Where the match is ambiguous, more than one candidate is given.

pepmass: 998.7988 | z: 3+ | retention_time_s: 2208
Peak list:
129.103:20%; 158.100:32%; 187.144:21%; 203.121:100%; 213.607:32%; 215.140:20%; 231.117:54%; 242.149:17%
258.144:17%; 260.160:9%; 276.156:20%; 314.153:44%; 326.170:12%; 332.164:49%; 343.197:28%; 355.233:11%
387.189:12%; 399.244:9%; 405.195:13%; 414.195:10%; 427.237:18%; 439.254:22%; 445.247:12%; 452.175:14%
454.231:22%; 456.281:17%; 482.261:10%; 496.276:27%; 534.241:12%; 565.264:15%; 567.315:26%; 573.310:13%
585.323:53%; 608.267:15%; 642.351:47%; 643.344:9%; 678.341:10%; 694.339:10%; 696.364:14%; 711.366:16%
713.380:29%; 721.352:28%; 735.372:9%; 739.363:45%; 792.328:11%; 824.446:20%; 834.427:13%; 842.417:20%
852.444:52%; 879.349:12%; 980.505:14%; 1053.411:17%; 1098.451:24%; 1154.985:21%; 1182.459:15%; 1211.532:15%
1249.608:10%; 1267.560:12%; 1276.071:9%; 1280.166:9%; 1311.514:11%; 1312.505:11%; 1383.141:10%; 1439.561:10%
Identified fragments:
* 276.156 = y2 +EK
* 405.195 = y3 +E
* 534.241 = y4 +E
* 792.328 = y6 +EE
* 879.349 = y7 +S
* 1053.411 = y9 +SS
* 1182.459 = y10 +E
* 1311.514 = y11 +E
* 1098.451 = y18²⁺
* 1154.985 = y19²⁺ +L
* 1211.532 = y20²⁺ +L
* 231.117 = b2 +MV
* 332.164 = b3 +T
* 445.247 = b4 +L
* 573.310 = b5 +Q
* 129.103 = y1-H2O
* 258.144 = y2-H2O
* 387.189 = y3-H2O
* 314.153 = b3-H2O
* 427.237 = b4-H2O
* 203.121 = a2
* 343.197 = internal TLQ
* 355.233 = internal LQL
* 456.281 = internal TLQL
Proposed sequence: MVTLQLLNQQEQEKEESSSEEEEEK (very high)
Calculated mass: 2993.3659 Da
Precursor mass error: +2.9 ppm
Bonds covered: 14 of 24
Organism: Homo sapiens
Order taken from the database: M1-V2, N8-K14, E24-K25

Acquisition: The sample was obtained from Homo sapiens. Protease for the digest: trypsin. Fragmentation: HCD; instrument: Q Exactive HF.